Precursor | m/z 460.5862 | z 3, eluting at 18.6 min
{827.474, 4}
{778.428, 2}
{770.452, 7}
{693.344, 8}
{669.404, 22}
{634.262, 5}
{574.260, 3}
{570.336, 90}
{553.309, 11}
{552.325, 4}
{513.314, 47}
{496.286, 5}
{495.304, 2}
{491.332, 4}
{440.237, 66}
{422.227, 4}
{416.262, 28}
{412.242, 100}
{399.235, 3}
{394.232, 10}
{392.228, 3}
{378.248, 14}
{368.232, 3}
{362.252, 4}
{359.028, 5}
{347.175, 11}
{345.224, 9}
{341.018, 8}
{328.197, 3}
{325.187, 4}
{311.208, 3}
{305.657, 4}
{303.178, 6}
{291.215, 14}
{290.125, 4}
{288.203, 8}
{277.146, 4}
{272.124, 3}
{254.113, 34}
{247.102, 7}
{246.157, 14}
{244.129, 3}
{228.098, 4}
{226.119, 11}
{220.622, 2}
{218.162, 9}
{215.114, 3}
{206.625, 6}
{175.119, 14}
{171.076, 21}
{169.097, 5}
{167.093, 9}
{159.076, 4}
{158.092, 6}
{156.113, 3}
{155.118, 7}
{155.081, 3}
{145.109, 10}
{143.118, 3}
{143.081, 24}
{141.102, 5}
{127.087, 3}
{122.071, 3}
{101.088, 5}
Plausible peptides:
1. [iTRAQ4plex]-TGHP[Oxidation]GTVGPAGIR, probability 90%
Modified residues: an iTRAQ 4-plex tag on the N-terminus and oxidation on P4
Formula: C56[13C]3H98N19[15N]O18
Calculated mass: 1378.7439 Da
Precursor error: -5.2 ppm
Bonds covered: 12 of 12
Taxon: Homo sapiens
Observed mass: 1378.737 Da
Explained peaks:
{827.474, 4} (y9)
{778.428, 2} (n/a)
{770.452, 7} (y8)
{693.344, 8} (b6-H2O)
{669.404, 22} (y7)
{634.262, 5} (n/a)
{574.260, 3} (n/a)
{570.336, 90} (y6)
{553.309, 11} (y6-NH3)
{552.325, 4} (n/a)
{513.314, 47} (y5)
{496.286, 5} (y5-NH3)
{495.304, 2} (n/a)
{491.332, 4} (n/a)
{440.237, 66} (b3)
{422.227, 4} (b3-H2O)
{416.262, 28} (y4)
{412.242, 100} (a3)
{399.235, 3} (y4-NH3)
{394.232, 10} (n/a)
{392.228, 3} (n/a)
{378.248, 14} (n/a)
{368.232, 3} (n/a)
{362.252, 4} (n/a)
{359.028, 5} (n/a)
{347.175, 11} (b6-H2O^2)
{345.224, 9} (y3)
{341.018, 8} (n/a)
{328.197, 3} (y3-NH3)
{325.187, 4} (int VGPA)
{311.208, 3} (n/a)
{305.657, 4} (b5^2)
{303.178, 6} (b2)
{291.215, 14} (n/a)
{290.125, 4} (n/a)
{288.203, 8} (y2)
{277.146, 4} (b4^2)
{272.124, 3} (int P[Oxidation]GT)
{254.113, 34} (int P[Oxidation]GT-H2O)
{247.102, 7} (n/a)
{246.157, 14} (b1)
{244.129, 3} (n/a)
{228.098, 4} (n/a)
{226.119, 11} (int GPA)
{220.622, 2} (b3^2)
{218.162, 9} (a1)
{215.114, 3} (n/a)
{206.625, 6} (n/a)
{175.119, 14} (y1)
{171.076, 21} (int P[Oxidation]G)
{169.097, 5} (int PA)
{167.093, 9} (n/a)
{159.076, 4} (int GT)
{158.092, 6} (y1-NH3)
{156.113, 3} (n/a)
{155.118, 7} (n/a)
{155.081, 3} (int GP)
{145.109, 10} (whole tag)
{143.118, 3} (n/a)
{143.081, 24} (int P[Oxidation]G-CO)
{141.102, 5} (int PA-CO)
{127.087, 3} (int GP-CO)
{122.071, 3} (n/a)
{101.088, 5} (n/a)

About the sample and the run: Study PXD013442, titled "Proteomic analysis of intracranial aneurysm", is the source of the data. Taxon: Homo sapiens. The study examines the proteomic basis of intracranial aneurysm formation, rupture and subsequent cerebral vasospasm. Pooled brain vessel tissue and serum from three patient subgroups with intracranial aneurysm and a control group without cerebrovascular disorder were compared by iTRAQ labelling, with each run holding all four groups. Conditions of this sample: material: brain vessel tissue; groups in itraq mix: control and three intracranial aneurysm subgroups (pooled). Digestion was done with trypsin. MS/MS on LTQ Orbitrap, fragmentation by HCD.